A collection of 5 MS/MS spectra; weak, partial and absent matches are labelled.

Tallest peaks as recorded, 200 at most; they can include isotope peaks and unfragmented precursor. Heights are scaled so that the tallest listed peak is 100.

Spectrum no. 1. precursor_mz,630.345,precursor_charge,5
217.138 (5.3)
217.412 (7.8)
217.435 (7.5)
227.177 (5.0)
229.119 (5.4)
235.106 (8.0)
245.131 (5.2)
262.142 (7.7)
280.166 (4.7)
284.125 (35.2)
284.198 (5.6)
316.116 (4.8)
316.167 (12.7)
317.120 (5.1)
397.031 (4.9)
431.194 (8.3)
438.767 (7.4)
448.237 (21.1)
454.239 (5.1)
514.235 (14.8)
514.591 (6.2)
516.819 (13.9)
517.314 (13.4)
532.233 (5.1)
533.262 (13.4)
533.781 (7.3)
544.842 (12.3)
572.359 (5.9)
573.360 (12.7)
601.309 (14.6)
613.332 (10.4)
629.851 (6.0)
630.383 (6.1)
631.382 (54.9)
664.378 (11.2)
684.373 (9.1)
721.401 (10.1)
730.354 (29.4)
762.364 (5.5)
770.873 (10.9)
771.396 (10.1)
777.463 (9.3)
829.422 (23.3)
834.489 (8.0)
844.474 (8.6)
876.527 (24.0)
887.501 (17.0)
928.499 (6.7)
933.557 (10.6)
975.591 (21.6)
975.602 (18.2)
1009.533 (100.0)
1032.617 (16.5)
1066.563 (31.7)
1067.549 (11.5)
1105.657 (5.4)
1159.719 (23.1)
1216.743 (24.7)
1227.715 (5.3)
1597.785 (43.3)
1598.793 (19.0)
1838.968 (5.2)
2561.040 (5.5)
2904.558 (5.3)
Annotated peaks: no ion series assigned
First choice: not identified
Neutral mass: 3146.689 Da

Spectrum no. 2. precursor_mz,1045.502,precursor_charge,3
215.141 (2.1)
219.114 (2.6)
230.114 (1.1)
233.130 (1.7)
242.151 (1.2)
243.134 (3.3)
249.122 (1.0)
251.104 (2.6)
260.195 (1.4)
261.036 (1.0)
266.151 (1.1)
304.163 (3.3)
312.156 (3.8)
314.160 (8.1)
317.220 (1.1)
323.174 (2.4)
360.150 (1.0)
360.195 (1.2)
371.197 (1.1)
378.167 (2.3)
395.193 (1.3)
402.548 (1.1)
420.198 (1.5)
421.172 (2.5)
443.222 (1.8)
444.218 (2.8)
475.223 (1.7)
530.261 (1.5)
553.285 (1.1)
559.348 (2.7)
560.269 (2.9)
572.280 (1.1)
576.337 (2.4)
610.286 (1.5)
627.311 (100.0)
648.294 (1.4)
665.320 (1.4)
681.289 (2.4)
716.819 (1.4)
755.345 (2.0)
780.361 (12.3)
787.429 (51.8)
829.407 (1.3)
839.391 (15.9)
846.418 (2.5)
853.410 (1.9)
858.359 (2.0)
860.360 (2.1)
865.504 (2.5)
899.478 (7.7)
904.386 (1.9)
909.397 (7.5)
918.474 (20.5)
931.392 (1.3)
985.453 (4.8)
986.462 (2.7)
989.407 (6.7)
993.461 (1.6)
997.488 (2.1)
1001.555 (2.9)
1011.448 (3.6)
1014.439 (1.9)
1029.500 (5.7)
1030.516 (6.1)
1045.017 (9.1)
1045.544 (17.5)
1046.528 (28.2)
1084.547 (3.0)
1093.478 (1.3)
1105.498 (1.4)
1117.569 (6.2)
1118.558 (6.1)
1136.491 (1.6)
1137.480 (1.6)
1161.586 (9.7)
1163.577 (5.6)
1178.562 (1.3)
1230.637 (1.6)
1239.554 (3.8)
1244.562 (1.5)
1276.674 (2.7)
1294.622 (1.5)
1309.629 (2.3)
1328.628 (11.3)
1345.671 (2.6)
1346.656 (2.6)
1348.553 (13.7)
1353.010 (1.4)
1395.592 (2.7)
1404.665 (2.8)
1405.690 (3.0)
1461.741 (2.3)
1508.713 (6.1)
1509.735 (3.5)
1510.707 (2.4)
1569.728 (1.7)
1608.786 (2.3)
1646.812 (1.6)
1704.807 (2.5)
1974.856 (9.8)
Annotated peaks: 260.20 y2, 317.22 y3, 576.34 y6, 787.43 y8, 918.47 y9, 1118.56 y11, 1346.66 y13, 1509.74 y14, 1608.79 y15, 219.11 b2, 421.17 b4, 681.29 b6, 780.36 b7, 909.40 b8, 1239.55 b11, 1029.50 y10-H2O, 1328.63 y13-H2O, 665.32 y13-NH3++, 1093.48 b10-H2O, 1395.59 b13-H2O, 1508.71 b14-H2O, 360.20 int(PYV), 378.17 int(VYD), 475.22 int(DPYV)
First choice: AFSDPYVETTQSSLVYDLAQ[Deamidated]MPNGTTGIK
Confidence in the match: 0.65
Not ruled out: AFSDPYVETTQSSLVYDLAQMPNGTTGIK picked at isotope +1, 0.20; something else, 0.15
A deamidated peptide is hard to tell from a heavier isotope of the unmodified one.
Organism: Danio rerio
Neutral mass: 3133.484 Da

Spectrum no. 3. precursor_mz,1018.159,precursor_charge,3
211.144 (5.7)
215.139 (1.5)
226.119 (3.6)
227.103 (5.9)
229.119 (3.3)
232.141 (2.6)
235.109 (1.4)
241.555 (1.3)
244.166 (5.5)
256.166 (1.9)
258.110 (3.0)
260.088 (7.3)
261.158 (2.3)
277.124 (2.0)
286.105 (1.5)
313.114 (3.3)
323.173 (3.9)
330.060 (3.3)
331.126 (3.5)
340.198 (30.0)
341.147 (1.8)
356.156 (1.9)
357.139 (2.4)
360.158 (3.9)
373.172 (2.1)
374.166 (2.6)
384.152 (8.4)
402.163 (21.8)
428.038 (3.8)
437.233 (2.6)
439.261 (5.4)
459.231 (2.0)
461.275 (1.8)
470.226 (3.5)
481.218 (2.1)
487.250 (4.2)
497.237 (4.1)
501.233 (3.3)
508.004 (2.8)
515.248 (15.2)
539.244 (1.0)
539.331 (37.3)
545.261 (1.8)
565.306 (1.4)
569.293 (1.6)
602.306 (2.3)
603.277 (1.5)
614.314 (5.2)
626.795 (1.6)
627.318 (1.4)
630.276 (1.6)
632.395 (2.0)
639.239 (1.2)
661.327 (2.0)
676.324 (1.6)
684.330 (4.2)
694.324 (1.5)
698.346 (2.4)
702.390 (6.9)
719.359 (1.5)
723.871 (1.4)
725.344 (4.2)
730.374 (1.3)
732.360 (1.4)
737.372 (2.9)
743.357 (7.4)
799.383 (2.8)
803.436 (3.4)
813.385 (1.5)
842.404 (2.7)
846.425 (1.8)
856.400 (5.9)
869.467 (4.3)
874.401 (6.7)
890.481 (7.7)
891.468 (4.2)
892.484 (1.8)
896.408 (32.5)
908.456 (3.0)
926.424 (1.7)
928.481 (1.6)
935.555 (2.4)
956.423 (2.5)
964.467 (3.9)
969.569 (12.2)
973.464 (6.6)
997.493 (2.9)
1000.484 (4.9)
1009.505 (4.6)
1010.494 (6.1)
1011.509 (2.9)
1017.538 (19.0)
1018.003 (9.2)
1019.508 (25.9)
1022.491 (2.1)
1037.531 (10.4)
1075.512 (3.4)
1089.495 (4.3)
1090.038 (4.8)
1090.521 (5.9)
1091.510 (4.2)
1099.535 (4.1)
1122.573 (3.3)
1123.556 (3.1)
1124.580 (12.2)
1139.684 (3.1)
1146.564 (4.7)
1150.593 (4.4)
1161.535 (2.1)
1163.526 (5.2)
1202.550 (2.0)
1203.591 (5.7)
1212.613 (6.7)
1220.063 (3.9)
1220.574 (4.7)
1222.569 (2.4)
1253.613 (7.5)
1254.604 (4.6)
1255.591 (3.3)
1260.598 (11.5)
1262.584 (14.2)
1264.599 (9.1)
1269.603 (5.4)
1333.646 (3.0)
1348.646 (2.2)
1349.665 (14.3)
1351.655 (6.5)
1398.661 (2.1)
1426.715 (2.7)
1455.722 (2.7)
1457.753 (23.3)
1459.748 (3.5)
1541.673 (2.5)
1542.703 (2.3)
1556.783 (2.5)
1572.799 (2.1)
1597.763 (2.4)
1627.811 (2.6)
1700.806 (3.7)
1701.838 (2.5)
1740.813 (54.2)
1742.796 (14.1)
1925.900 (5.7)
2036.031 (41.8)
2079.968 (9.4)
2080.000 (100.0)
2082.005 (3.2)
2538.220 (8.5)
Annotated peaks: 232.14 y2, 539.33 y5, 702.39 y6, 803.44 y7, 890.48 y8, 1037.53 y9, 1124.58 y10, 1253.61 y11, 627.32 y11++, 1740.81 y15, 1925.90 y16, 2080.00 y18, 1090.04 y19++, 1220.06 y21++, 2538.22 y22, 1269.60 y22++, 260.09 b3, 331.13 b4, 402.16 b5, 515.25 b6, 614.31 b7, 743.36 b8, 874.40 b9, 973.46 b10, 1700.81 b16, 437.23 y8-NH3++, 813.39 y14-H2O++, 1146.56 y20-H2O++, 1260.60 y22-H2O++, 313.11 b4-H2O, 384.15 b5-H2O, 497.24 b6-H2O, 725.34 b8-H2O, 856.40 b9-H2O, 956.42 b18-NH3++, 374.17 a5, 487.25 a6, 211.14 int(PL), 229.12 int(VE), 235.11 int(SF), 256.17 int(AAI), 258.11 int(DAA), 340.20 int(PGK[Carbamidomethyl]), 360.16 int(VEM), 459.23 int(VEMV), 1220.57 y21++ isotope
First choice: SGDAAIVEMVPGK[Carbamidomethyl]PMC[Carbamidomethyl]VESFSTYPPLGR
Confidence in the match: 0.70
Not ruled out: something else, 0.30
Neutral mass: 3051.455 Da

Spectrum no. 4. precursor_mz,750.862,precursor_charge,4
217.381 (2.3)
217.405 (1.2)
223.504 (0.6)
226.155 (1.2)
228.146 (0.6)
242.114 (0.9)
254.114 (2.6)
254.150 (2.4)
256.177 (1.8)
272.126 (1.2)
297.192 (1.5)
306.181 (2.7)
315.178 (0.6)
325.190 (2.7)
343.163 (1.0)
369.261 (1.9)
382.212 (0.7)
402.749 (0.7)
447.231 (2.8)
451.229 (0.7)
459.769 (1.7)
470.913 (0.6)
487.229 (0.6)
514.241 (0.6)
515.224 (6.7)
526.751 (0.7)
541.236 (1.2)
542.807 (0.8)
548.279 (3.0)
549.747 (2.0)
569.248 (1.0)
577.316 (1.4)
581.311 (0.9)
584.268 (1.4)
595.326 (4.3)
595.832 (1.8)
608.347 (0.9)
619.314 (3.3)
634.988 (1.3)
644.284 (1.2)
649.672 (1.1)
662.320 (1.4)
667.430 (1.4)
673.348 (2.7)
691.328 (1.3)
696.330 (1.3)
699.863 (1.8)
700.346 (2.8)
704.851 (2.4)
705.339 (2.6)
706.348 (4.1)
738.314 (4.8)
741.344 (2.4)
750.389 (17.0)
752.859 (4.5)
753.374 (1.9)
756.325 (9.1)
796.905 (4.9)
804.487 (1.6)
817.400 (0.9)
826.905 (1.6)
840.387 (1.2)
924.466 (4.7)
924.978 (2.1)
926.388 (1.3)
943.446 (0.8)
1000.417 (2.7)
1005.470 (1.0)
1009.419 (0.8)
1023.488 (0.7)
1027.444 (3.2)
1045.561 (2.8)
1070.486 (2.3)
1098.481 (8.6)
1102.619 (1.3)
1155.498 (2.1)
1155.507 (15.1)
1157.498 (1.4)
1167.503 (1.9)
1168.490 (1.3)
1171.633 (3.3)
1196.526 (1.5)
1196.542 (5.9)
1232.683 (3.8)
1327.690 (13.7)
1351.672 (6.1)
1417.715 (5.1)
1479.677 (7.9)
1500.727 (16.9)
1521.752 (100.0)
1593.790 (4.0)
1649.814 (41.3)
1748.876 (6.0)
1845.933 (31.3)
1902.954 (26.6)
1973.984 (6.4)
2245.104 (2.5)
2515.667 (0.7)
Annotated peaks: 1351.67 y14, 451.23 y14+++, 704.85 y15++, 1521.75 y16, 796.91 y17++, 1649.81 y18, 1748.88 y19, 1845.93 y20, 1902.95 y21, 634.99 y21+++, 1973.98 y22, 2245.10 y25, 515.22 b5, 756.33 b8, 926.39 b10, 1027.44 b11, 1098.48 b12, 549.75 b12++, 1155.50 b13, 1479.68 b17, 619.31 y13-NH3++, 752.86 y16-NH3++, 738.31 b8-H2O, 1009.42 b11-H2O, 541.24 b12-NH3++, 569.25 b13-H2O++, 487.23 a5, 1070.49 a12, 242.11 int(PGS), 254.11 int(P[Oxidation]GT-H2O), 254.15 int(GPV), 272.13 int(P[Oxidation]GT), 325.19 int(AGPV), 343.16 int(P[Oxidation]GTA)
First choice: GDRGEPGSP[Oxidation]GTAGPVGAP[Oxidation]GPNGPSGAVGRP[Oxidation]GNR
Confidence in the match: 0.35
Not ruled out: something else, 0.65
Neutral mass: 2999.419 Da

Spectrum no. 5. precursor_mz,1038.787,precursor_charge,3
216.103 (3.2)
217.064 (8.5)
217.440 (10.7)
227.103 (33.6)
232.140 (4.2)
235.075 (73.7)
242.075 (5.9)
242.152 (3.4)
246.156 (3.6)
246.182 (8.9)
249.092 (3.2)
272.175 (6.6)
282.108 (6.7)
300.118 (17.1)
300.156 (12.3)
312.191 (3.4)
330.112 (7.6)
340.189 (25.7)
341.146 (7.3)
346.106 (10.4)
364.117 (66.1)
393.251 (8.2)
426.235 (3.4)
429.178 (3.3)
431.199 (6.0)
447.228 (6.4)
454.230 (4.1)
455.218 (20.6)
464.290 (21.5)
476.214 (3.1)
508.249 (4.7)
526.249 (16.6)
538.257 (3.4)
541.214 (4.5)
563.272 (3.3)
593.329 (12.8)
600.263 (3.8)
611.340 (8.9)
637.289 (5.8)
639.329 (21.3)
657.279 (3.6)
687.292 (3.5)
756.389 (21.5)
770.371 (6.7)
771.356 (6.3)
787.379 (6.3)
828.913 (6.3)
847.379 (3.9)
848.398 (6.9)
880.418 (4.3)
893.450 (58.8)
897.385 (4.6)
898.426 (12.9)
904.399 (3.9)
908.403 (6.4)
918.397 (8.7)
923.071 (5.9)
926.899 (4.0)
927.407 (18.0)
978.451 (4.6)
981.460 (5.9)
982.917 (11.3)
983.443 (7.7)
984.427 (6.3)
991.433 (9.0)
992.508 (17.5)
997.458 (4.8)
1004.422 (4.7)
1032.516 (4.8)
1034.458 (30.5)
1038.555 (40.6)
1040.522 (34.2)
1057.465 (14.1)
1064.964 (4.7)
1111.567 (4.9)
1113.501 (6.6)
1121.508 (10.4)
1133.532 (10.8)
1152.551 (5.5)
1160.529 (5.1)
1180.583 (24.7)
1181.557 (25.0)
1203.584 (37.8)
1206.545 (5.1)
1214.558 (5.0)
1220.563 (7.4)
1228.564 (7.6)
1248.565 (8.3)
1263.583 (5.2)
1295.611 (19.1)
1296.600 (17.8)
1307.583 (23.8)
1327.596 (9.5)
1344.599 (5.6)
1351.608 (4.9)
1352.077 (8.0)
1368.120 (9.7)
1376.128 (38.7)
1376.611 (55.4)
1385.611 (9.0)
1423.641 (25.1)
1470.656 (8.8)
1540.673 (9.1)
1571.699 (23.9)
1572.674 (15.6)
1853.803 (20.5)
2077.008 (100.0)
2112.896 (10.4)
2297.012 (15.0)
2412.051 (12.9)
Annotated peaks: 246.18 y2, 393.25 y3, 464.29 y4, 593.33 y5, 756.39 y6, 893.45 y7, 447.23 y7++, 992.51 y8, 1180.58 y10, 1295.61 y11, 1853.80 y16, 927.41 y16++, 991.43 y17++, 2112.90 y18, 1113.50 y19++, 2297.01 y20, 2412.05 y21, 1206.55 y21++, 1327.60 y23++, 1376.13 y24++, 235.08 b2, 364.12 b3, 918.40 y16-H2O++, 982.92 y17-NH3++, 217.06 b2-H2O, 300.12 b3-CH4SO, 346.11 b3-H2O, 984.43 b9-H2O, 300.16 int(IDA), 340.19 int(PEI), 431.20 int(DALM), 455.22 int(PEID), 526.25 int(PEIDA)
First choice: M[Oxidation]SEPEIDALMQGQEDEN[Deamidated]GMVHYEAFVK
Confidence in the match: 0.99
Organism: Danio rerio
Neutral mass: 3113.339 Da
Residues whose order the peaks leave open: M1-S2, E5-I6, G12-E16, G18-M19, V26-K27

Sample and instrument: The biological source of the sample is Danio rerio. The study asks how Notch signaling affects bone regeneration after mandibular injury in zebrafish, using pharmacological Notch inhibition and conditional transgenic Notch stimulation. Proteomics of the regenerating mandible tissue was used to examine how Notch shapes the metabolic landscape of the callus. Digestion protease: trypsin. Recorded on Q Exactive HF. The software merged each recognised isotope cluster into one peak at charge 1.